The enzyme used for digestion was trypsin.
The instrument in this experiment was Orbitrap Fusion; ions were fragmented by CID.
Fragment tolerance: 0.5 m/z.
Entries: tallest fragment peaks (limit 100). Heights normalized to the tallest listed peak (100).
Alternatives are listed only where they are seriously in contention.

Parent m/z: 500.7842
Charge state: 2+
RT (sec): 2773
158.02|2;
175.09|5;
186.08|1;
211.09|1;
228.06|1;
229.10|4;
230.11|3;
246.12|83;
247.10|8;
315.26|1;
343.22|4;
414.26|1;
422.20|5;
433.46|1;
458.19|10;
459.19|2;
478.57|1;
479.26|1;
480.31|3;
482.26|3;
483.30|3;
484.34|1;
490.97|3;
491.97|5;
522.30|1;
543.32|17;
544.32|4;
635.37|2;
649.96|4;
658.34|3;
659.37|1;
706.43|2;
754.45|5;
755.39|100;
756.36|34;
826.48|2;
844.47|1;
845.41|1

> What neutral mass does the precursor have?
Multiplying (m/z − 1.00728) by 2 gives a neutral mass of 999.554 Da.

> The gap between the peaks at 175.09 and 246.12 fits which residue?
The gap comes to 71.03. The residue that fits is alanine (A), residue mass 71.04.

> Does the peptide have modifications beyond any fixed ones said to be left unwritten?
Yes, the peptide is modified: a TMT 6/10/11-plex tag on the N-terminus.

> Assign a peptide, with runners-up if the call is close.
(tmt)-IAEPDAR - very likely

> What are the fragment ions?
- y(1), 175.09
- y(2), 246.12
- y(4), 458.19
- y(6), 658.34
- b(1), 343.22
- b(3), 543.32
- b(5), 755.39
- y(2)-NH3, 229.10
- precursor-H2O 2+, 491.97
- y(4) isotope, 459.19
- b(3) isotope, 544.32
- y(6) isotope, 659.37
- b(5) isotope, 756.36

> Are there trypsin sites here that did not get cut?
No missed cleavages.